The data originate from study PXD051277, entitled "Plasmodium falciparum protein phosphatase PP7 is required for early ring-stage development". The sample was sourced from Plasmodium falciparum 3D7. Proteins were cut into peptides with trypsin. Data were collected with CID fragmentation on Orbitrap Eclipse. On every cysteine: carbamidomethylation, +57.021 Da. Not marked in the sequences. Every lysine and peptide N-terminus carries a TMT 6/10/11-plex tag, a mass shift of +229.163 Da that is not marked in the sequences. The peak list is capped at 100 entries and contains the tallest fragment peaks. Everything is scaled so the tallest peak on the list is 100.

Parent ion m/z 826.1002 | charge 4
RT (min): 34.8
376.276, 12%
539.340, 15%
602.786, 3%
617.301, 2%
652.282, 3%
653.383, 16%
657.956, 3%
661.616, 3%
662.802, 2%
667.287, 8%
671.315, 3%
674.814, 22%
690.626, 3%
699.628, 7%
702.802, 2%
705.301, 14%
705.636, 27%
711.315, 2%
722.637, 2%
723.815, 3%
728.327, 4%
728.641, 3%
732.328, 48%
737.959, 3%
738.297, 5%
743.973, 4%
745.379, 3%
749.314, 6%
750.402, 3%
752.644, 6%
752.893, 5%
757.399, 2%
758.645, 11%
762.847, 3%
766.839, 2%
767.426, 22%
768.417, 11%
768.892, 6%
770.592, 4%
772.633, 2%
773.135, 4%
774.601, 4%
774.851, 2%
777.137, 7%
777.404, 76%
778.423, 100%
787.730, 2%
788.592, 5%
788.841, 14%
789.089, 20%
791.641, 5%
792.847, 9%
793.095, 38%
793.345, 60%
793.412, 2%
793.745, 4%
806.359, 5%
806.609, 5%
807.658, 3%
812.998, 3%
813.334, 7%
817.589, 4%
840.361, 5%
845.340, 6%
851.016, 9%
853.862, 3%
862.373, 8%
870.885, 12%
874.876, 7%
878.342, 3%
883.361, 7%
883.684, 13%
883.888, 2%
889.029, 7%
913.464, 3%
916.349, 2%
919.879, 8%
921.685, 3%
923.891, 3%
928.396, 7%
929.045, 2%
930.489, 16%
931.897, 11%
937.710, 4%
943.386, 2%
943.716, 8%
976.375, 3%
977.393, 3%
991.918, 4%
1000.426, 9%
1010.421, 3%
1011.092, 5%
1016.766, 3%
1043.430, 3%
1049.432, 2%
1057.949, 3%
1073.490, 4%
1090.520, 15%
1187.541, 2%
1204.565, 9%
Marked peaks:
b(10)^2+ 732.328
b(9)^2+ 674.814
y(4) 767.426
y(5) 930.489
y(3) 653.383
y(6) 1090.520
y(2) 539.340
y(1) 376.276
y(12)-H3PO4^2+ 870.885
b(14)-H3PO4^2+ 931.897
b(15)-H3PO4^2+ 1000.426
y(7) 1204.565
y(12)^2+ 919.879
b(13)-H3PO4^2+ 874.876
y(13)-H3PO4^2+ 928.396
b(12)^2+ 840.361
b(16)^3+ iso1 738.297
y(6)-NH3 1073.490
y(5)-NH3 913.464
b(10)-NH3^2+ 723.815
y(4)-NH3 750.402
y(8)^2+ 671.315
y(7)^2+ 602.786
y(13)^2+ 977.393
b(16)^3+ 737.959
y(10)-H3PO4^2+ 762.847
b(20)^3+ 921.685
y(7)-NH3 1187.541
b(11)-H2O^2+ 766.839
y(8)-NH3^2+ 662.802
b(8)^2+ 617.301
Proposed peptide: NNNNNYRNDDSES[Phospho]NHNCYNNYK, likely or NNNNNYRNDDS[Phospho]ESNHNCYNNYK, long shot
Protein: Inner centromere protein ARK-binding domain-containing protein (PF3D7_1328000, A0A5K1K950) | Neutral mass: 3300.372 Da